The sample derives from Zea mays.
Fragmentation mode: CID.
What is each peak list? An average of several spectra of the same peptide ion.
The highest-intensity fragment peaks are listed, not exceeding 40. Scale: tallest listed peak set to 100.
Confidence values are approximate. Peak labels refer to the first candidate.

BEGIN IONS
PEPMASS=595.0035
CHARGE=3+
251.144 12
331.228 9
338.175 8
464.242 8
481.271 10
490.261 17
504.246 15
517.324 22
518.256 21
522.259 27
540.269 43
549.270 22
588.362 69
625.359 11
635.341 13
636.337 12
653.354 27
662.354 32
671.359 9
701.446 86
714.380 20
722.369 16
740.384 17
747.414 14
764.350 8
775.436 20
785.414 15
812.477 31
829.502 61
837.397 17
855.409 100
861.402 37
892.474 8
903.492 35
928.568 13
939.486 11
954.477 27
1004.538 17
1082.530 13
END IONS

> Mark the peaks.
251.144 b2; 331.228 y3; 338.175 b3; 517.324 y5; 522.259 b5-H2O; 540.269 b5; 588.362 y6; 625.359 a6; 635.341 b6-H2O; 653.354 b6; 701.446 y7; 722.369 b7-H2O; 740.384 b7; 812.477 y8-NH3; 829.502 y8; 837.397 b8-H2O; 855.409 b8; 928.568 y9; 954.477 b9; 1082.530 b10

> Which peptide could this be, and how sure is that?
- HLSTTLSDVQIASVLAK (firm, 99%)